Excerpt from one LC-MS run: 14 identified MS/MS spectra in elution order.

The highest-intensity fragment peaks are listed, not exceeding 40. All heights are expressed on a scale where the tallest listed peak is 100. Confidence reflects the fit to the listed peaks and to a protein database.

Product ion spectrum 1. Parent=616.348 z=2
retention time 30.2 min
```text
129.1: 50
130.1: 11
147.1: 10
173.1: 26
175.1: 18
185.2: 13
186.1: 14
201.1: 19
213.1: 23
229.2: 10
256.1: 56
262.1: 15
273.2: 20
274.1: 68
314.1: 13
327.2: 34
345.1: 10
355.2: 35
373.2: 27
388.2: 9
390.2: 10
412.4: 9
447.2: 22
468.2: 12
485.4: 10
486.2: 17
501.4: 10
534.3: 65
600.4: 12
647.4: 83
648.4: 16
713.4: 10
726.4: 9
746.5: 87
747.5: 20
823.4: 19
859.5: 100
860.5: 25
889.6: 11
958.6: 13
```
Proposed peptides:
#1 GDTVLVISGKDK: 0.99
Mods: none; Theoretical neutral mass: 1230.6820 Da; Matched intensity: 74%; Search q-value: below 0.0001; Measured neutral mass: 1230.681 Da; Stretches of unproven order: G1-D2
Peak labels: y1-H2O 129.1, y1 147.1, b2 173.1, b3-H2O 256.1, y2 262.1, b3 274.1, a4 345.1, b4-H2O 355.2, b4 373.2, y3 390.2, y4 447.2, b5-H2O 468.2, b5 486.2, y5 534.3, y6 647.4, y6 isotope 648.4, y7 746.5, y7 isotope 747.5, y8 859.5, y8 isotope 860.5, y9 958.6

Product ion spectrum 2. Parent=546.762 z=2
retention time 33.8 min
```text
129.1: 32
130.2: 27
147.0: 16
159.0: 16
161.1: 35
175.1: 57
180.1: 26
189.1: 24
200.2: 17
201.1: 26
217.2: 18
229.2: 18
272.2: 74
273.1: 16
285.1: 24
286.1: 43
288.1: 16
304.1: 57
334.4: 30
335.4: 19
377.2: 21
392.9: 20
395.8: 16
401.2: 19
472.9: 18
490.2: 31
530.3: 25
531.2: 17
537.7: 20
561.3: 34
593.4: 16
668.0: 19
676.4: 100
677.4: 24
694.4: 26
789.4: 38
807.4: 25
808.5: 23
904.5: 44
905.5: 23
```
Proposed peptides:
#1 TSDIDALSDR: 0.99
Mods: none; Theoretical neutral mass: 1091.5095 Da; Matched intensity: 48%; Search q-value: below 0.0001; Measured neutral mass: 1091.509 Da; Stretches of unproven order: T1-S2, S8-D9
Peak labels: a2 161.1, y1 175.1, b2 189.1, b3-H2O 286.1, b3 304.1, y3 377.2, y4 490.2, precursor-H2O++ 537.7, y5 561.3, y6 676.4, y6 isotope 677.4, y7 789.4, y8 904.5, y8 isotope 905.5

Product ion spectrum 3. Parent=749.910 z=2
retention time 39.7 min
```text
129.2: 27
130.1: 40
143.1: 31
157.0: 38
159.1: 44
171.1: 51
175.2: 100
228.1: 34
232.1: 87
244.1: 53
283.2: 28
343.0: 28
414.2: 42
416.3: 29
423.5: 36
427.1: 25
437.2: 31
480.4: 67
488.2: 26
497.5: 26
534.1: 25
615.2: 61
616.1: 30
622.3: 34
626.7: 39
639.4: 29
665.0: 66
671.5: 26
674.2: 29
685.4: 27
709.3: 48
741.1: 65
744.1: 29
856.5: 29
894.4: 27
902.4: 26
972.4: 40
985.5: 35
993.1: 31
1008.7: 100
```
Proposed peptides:
#1 AVVQVEFSPPNRR: 0.99
Mods: none; Theoretical neutral mass: 1497.8052 Da; Matched intensity: 30%; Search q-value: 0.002; Measured neutral mass: 1497.805 Da; Stretches of unproven order: A1-V2, Q4-V5, F7-S8, P9-R12
Peak labels: a2 143.1, b2 171.1, y1 175.2, y7++ 437.2, b5 497.5, y10++ 615.2, y5 639.4, y11++ 665.0, precursor-H2O++ 741.1, y7-NH3 856.5

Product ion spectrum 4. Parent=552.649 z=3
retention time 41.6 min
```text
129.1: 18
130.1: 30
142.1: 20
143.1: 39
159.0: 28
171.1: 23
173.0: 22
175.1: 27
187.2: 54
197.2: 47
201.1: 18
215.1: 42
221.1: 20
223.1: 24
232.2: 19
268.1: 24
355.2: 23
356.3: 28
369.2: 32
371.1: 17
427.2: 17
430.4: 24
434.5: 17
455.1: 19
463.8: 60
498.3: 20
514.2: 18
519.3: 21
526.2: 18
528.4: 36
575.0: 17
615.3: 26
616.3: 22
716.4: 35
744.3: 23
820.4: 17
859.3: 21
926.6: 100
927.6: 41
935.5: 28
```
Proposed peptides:
#1 LTATLTEPLTSPAGKR: 0.90
Mods: none; Theoretical neutral mass: 1654.9254 Da; Matched intensity: 48%; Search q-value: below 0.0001; Measured neutral mass: 1654.925 Da; Stretches of unproven order: L1-T2, A3-E7, P8-L9, S11-K15
Peak labels: y1 175.1, a2 187.2, b2-H2O 197.2, b2 215.1, b3-H2O 268.1, b4-H2O 369.2, y9++ 463.8, y10-H2O++ 519.3, y5 or y10++ 528.4, y6 615.3, y7 716.4, y9 926.6, y9 isotope 927.6

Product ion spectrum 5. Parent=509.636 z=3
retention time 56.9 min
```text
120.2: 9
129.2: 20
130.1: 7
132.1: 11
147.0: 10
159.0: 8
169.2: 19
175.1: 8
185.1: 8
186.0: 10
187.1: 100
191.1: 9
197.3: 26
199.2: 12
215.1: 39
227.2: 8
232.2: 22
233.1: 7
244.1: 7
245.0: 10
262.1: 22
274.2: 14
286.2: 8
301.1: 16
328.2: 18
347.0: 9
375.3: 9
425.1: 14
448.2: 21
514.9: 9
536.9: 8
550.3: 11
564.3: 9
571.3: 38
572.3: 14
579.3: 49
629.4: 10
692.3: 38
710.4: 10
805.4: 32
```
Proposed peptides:
#1 TLGKPVNFVPVIDK: 0.99
Mods: none; Theoretical neutral mass: 1525.8868 Da; Matched intensity: 45%; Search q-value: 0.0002; Measured neutral mass: 1525.886 Da; Stretches of unproven order: T1-L2, G3-K4, P5-N7, F8-V9, P10-V11
Peak labels: immonium F 120.2, y1 147.0, a2 187.1, b2 215.1, y2 262.1, y5++ 286.2, y3 375.3, y10++ 564.3, y5 571.3, y5 isotope 572.3, b6-NH3 579.3, b7 710.4

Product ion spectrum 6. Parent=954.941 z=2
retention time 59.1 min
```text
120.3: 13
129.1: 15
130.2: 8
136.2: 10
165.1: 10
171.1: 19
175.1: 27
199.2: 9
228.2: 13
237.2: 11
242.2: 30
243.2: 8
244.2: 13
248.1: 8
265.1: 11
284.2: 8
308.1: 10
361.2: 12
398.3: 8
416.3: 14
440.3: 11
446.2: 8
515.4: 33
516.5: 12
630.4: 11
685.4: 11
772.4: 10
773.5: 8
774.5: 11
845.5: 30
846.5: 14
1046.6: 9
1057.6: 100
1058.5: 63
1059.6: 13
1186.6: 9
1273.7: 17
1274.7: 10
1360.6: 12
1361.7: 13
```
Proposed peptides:
#1 LGAFC[Carbamidomethyl]SSEPDAGSDVGAIR: 0.99
Mods: carbamidomethylation on C5; Theoretical neutral mass: 1907.8683 Da; Matched intensity: 67%; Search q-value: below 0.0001; Measured neutral mass: 1907.867 Da; Stretches of unproven order: L1-G2, F4-C5, P9-D10, G12-S13, G16-I18
Peak labels: immonium F 120.3, b2 171.1, y1 175.1, b3 242.2, a4 361.2, y4-H2O 398.3, y4 416.3, y5 515.4, y5 isotope 516.5, y6 630.4, y8 774.5, y9 845.5, y9 isotope 846.5, y11 1057.6, y11 isotope 1058.5, y12 1186.6, y13 1273.7, y13 isotope 1274.7, y14 1360.6

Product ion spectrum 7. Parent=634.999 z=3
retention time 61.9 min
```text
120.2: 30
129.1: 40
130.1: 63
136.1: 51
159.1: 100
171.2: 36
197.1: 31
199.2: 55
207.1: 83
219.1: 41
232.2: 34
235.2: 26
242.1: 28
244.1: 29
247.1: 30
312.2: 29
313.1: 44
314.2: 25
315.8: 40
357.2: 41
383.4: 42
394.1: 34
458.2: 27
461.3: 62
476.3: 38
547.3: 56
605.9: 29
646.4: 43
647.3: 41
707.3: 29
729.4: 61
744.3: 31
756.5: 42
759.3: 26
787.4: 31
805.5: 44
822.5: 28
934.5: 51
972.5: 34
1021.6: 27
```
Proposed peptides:
#1 SFTATHVVLAAGTWGTQR: 0.90
Mods: none; Theoretical neutral mass: 1901.9748 Da; Matched intensity: 23%; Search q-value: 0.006; Measured neutral mass: 1901.975 Da; Stretches of unproven order: S1-F2, T3-V7, V8-A11, G12-W14, G15-R18
Peak labels: immonium F 120.2, immonium W 159.1, a2 207.1, b2 235.2, y4 461.3, b7 744.3, y7 805.5

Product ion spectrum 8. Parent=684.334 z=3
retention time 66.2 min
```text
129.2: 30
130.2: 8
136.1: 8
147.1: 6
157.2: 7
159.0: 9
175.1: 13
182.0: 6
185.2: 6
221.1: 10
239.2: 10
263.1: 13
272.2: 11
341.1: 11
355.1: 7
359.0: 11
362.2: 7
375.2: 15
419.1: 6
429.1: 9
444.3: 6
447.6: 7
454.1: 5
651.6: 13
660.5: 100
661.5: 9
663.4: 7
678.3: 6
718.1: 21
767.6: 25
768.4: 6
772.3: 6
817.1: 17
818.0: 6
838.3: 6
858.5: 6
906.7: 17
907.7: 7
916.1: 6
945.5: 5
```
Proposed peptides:
#1 GVDM[Oxidation]VVDPVGGDRFTDSLR: 0.99
Mods: oxidation on M4; Theoretical neutral mass: 2049.9790 Da; Matched intensity: 52%; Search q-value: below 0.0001; Measured neutral mass: 2049.980 Da; Stretches of unproven order: G1-D3, P8-D16, S17-L18
Peak labels: a2 129.2, y1 175.1, b3 272.2, y3 375.2, b4 419.1, y12-H2O++ 651.6, y12++ 660.5, y13++ 718.1, y14++ 767.6, y15++ 817.1

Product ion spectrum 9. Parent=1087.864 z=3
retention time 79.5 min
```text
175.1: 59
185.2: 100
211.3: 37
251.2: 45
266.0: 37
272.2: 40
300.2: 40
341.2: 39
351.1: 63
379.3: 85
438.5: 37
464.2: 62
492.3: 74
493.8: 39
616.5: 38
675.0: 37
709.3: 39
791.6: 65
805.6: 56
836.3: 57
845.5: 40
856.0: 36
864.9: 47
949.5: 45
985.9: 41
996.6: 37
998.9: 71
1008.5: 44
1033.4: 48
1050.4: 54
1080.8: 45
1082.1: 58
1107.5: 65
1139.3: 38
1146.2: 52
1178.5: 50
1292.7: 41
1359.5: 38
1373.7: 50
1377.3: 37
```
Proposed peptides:
#1 LGAHLASGTTVMHEGFVNFNAGTLGTSMVEGR: 0.90
Mods: none; Theoretical neutral mass: 3260.5707 Da; Matched intensity: 37%; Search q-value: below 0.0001; Measured neutral mass: 3260.570 Da; Stretches of unproven order: L1-H4, A6-V11, M12-F16, V17-F19, G25-G31
Peak labels: y1 175.1, b4 379.3, b5 492.3, b16++ 805.6, y8 836.3, y9 949.5, b19++ 985.9, b11 1008.5, y10 1050.4, precursor-H2O+++ 1082.1, y11 1107.5, y12 1178.5, y13 or b26++ 1292.7

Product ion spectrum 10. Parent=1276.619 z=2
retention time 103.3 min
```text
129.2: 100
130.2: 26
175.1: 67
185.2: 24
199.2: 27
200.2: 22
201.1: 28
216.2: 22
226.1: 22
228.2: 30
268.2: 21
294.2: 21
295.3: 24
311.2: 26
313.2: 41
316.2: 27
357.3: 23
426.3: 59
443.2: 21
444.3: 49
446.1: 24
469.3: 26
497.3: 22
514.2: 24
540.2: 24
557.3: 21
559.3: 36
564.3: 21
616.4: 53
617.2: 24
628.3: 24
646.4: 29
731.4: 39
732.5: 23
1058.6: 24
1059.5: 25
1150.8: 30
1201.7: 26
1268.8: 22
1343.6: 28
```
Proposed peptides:
#1 DSKIDSLYEGTTAIQAQDFFFR: 0.90
Mods: none; Theoretical neutral mass: 2551.2231 Da; Matched intensity: 45%; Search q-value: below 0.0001; Measured neutral mass: 2551.223 Da; Stretches of unproven order: D1-I4, L7-T11, T12-I14, Q15-Q17, F20-R22
Peak labels: y1 or a2 175.1, b2-H2O 185.2, b3-H2O 313.2, b4-H2O 426.3, b4 444.3, y3 469.3, b5 559.3, y4 616.4, y4 isotope 617.2, b6-H2O 628.3, b6 646.4, y5 731.4, y5 isotope 732.5, y8 1058.6, y11 1343.6

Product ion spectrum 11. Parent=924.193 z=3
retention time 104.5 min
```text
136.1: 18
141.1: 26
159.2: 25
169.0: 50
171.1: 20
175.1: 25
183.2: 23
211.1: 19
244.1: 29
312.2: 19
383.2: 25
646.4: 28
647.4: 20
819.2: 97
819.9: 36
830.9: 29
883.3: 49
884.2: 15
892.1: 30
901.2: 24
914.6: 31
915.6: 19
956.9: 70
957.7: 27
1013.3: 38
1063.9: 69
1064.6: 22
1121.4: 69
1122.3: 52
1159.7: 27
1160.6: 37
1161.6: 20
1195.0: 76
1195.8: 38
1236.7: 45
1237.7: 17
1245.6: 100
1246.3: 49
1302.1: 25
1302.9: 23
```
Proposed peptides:
#1 APITFDTLFKPGSRPLDVIFPIVAR: 0.90
Mods: none; Theoretical neutral mass: 2769.5582 Da; Matched intensity: 53%; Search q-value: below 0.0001; Measured neutral mass: 2769.557 Da; Stretches of unproven order: A1-P2, P11-D17, V18-A24
Peak labels: a2 141.1, b2 169.0, y1 175.1, b4 383.2, y15++ 819.2, y16++ 883.3, y8 914.6, y8 isotope 915.6, y17++ 956.9, y18++ 1013.3, y19++ 1063.9, y20++ 1121.4, y21++ 1195.0, y22++ 1245.6, y23++ 1302.1

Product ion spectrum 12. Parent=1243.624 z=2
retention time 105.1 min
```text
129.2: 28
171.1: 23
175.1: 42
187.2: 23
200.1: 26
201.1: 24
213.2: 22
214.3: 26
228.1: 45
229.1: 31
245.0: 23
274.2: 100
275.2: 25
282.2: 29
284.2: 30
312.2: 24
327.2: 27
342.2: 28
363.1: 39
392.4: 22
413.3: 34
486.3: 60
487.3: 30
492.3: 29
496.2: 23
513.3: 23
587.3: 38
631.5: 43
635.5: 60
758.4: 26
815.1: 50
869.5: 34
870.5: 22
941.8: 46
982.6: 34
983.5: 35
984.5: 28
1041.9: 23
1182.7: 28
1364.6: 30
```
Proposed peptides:
#1 GVGLDALTDDEFASINPALTPDVR: 0.90
Mods: none; Theoretical neutral mass: 2485.2336 Da; Matched intensity: 32%; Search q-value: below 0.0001; Measured neutral mass: 2485.233 Da; Stretches of unproven order: G1-G3, D5-A6, L7-A13, S14-I15, N16-L19, P21-D22
Peak labels: a2 129.2, y1 175.1, b3 214.3, y2 274.2, b4 327.2, y4 486.3, b6-NH3 496.2, b6 513.3, y5 587.3, y9 982.6, y11 1182.7

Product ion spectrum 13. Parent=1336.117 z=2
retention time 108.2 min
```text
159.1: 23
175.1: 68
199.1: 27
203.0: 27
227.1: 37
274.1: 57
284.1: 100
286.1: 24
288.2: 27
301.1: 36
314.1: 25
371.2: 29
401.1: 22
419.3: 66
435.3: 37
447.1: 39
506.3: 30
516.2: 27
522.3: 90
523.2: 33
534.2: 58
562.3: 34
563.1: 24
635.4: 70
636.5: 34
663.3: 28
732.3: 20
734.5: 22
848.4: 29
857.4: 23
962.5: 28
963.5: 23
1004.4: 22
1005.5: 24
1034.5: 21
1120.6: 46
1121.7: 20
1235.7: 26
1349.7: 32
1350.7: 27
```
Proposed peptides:
#1 DTSPEGYSWIDANDSANNVLSFLR: 0.99
Mods: none; Theoretical neutral mass: 2670.2198 Da; Matched intensity: 51%; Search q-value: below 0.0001; Measured neutral mass: 2670.219 Da; Stretches of unproven order: D1-P4, E5-A12, S15-A16
Peak labels: immonium W 159.1, y1 175.1, b2-H2O 199.1, b3-H2O 286.1, y2 288.2, b4 401.1, y3 435.3, y4 522.3, y4 isotope 523.2, y5 635.4, y5 isotope 636.5, b7-H2O 732.3, y6 734.5, y7 848.4, y8 962.5, b9-H2O 1005.5, y10 1120.6, y10 isotope 1121.7, y11 1235.7, y12 1349.7, y12 isotope 1350.7

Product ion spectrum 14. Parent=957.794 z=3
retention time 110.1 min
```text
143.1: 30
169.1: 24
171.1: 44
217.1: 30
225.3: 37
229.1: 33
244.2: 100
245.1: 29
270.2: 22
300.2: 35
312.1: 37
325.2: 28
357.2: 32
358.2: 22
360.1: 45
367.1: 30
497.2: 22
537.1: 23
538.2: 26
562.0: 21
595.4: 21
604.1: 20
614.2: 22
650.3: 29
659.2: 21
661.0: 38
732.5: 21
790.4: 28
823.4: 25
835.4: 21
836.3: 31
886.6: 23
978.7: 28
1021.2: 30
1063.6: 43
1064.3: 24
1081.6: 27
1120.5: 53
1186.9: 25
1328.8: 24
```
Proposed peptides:
#1 LMPDFWEFPTVSMGLGPMNAIYQAR: 0.90
Mods: none; Theoretical neutral mass: 2870.3594 Da; Matched intensity: 22%; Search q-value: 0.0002; Measured neutral mass: 2870.360 Da; Stretches of unproven order: L1-W6, E7-L15, P17-M18, N19-A20, I21-R25
Peak labels: a2 217.1, y2-NH3 or b4++ 229.1, y3-NH3 357.2, y5 650.3, b6 790.4, y7 835.4, y9 1063.6, y10 1120.5

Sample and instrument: The specimen is from Mycolicibacterium smegmatis. The protease used was trypsin. Spectra from Orbitrap Fusion. The fragment scans are low resolution (about ±0.5 m/z).